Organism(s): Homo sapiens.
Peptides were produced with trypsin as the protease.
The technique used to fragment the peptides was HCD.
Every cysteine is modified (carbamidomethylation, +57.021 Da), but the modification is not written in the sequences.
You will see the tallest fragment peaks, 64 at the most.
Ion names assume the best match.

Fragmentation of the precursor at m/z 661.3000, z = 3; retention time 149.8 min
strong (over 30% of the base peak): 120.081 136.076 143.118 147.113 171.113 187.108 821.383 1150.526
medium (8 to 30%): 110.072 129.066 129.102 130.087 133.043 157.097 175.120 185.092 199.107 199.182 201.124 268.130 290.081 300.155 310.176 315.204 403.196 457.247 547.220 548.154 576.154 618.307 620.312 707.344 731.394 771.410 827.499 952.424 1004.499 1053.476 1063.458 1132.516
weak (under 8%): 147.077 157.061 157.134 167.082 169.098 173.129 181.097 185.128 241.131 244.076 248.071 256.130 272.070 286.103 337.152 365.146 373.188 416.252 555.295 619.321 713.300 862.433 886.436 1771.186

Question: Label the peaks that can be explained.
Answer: 147.113 y1 +K, 310.176 y2 +Y, 457.247 y3 +F, 620.312 y4 +Y, 707.344 y5 +S, 821.383 y6 +N, 952.424 y7 +M, 1053.476 y8 +T, 1150.526 y9 +P, 171.113 b2 +GL, 300.155 b3 +E, 547.220 b5 +CS, 129.102 y1-H2O, 130.087 y1-NH3, 147.077 y2-NH3 2+, 1132.516 y9-H2O, 713.300 b7-H2O, 143.118 a2, 157.097 SP-CO internal, 167.082 SP-H2O internal, 181.097 TP-H2O internal, 185.092 SP internal, 199.107 TP internal, 248.071 CS internal, 272.070 EC-H2O internal, 290.081 EC internal, 365.146 NSY internal, 120.081 immonium F, 133.043 immonium C(cam), 136.076 immonium Y

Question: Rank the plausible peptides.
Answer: GLECSPSTPTMNSYFYK
Conf.: 0.90
Likely also present: TRPGSFQSLSDALSDTPAK, 3+, precursor 660.00. Ions: 315.204 y3, 416.252 y4, 618.307 y6, 731.394 y7